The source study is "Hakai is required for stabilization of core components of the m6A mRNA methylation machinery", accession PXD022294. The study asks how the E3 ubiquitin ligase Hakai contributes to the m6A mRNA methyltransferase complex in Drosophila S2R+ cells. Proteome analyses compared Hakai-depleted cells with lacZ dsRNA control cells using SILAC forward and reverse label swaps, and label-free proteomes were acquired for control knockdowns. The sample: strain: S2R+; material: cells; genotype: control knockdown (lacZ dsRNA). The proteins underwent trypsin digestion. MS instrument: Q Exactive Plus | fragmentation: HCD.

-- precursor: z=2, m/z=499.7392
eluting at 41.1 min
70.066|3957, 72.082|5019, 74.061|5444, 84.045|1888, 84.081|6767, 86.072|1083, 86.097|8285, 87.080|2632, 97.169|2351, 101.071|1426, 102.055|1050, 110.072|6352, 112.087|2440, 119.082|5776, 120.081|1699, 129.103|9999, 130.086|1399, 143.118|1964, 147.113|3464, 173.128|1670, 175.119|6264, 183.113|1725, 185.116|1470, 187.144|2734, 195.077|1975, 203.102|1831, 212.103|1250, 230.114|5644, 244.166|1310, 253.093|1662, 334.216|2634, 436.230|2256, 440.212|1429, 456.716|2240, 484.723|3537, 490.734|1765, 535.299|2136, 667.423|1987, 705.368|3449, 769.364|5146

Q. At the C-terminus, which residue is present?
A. Arginine, symbol R.

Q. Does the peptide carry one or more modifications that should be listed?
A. Yes. The peptide carries the following: oxidation on M4.

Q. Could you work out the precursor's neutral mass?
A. Subtract 1.00728 from the m/z and multiply the result by 2: 997.464 Da.

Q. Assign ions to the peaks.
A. 175.119 = y1 +R | 436.230 = y3 +FN | 535.299 = y4 +V | 769.364 = y6 +SM[+15.9949] | 230.114 = b2 +TQ | 705.368 = y6-CH4SO | 440.212 = y7-H2O(2+) | 212.103 = b2-H2O | 74.061 = a1 | 490.734 = parent-H2O(2+) | 72.082 = V immonium | 84.045 = Q-NH3 immonium | 101.071 = Q immonium | 112.087 = R-NH3 immonium | 120.081 = F immonium

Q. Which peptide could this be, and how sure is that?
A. TQSM[+15.9949]VFNR
How sure: very strong, 99%

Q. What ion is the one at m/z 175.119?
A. m/z 175.119 is assigned as y1, that is, the last residue (R), charge 1+.